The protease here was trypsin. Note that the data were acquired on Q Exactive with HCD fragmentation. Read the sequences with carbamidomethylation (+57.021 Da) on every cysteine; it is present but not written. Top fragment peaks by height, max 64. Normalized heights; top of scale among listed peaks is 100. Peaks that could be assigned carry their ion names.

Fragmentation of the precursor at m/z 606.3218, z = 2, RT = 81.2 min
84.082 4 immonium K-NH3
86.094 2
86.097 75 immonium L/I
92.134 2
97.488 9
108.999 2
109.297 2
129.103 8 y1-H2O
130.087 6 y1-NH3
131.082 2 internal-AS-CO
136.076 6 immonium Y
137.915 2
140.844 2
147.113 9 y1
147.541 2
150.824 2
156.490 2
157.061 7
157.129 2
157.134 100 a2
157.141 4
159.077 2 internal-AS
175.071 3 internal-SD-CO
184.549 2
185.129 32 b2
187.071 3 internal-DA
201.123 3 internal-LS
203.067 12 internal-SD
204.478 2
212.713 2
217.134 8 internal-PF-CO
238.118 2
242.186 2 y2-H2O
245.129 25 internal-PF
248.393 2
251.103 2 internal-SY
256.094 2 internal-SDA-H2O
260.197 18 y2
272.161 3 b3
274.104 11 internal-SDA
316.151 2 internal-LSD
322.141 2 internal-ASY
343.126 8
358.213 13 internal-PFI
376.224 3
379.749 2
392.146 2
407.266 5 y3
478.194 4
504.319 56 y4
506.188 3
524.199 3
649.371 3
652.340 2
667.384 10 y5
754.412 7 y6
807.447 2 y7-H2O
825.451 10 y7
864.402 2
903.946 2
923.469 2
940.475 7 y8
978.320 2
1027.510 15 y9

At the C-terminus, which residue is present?
Lysine, written K.

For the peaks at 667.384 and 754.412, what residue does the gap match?
Here the gap is 87.028, a match for serine (S) with its residue mass of 87.032.

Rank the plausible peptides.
{"ALSDASYPFIK": "confident"}

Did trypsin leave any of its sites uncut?
Count: 0.